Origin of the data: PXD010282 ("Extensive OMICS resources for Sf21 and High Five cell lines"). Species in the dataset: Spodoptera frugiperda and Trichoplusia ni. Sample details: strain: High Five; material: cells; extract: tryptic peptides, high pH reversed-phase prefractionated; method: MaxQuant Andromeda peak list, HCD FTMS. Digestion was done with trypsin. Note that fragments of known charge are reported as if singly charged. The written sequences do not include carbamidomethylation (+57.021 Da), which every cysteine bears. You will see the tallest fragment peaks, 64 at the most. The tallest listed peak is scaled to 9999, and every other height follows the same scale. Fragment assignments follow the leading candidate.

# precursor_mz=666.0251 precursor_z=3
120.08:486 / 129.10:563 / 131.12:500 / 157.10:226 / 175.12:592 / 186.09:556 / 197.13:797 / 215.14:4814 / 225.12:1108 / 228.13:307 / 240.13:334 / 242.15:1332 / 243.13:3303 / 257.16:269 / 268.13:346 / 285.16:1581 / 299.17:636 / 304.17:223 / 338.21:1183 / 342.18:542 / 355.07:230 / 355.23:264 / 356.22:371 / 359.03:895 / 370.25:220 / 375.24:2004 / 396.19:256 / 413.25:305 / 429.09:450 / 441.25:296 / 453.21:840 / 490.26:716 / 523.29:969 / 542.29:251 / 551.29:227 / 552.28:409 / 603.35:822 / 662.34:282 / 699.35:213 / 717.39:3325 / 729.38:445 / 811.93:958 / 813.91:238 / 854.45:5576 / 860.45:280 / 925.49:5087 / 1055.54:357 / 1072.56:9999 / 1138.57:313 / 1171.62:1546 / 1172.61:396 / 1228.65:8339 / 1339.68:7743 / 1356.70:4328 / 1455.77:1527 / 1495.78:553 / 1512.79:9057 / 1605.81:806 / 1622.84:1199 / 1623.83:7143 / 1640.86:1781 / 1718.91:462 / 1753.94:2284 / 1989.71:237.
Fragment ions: y1 175.12, y3 375.24, y4 490.26, y5 603.35, y6 717.39, y7 854.45, y8 925.49, y9 1072.56, y10 1171.62, y11 1228.65, y12 1356.70, y13 1455.77, y14 1512.79, y15 1640.86, y16 1753.94, b2 243.13, b3 356.22, y12-17 1339.68, y14-17 1495.78, y15-18 1622.84, y15-17 1623.83, y15-18^2 811.93, b2-18 225.12, b3-18 338.21, b5-18 523.29, a2 215.14, int GV-28 129.10, int GV 157.10, int QG 186.09, int VQ 228.13, int LQ 242.15, int QGV 285.16, int LQG 299.17, int GVF 304.17, int GVQG 342.18, int LLQ 355.23, immonium F 120.08
Candidate: ELLQGVQGVFAHNLDSLR (0.99)
Monoisotopic mass: 1995.0538 Da | Error: -0.2 ppm | Matched intensity: 90% | Cleavages seen: 15 of 17 | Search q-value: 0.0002 | Order not fixed by the main ion series: E1-L2, S16-L17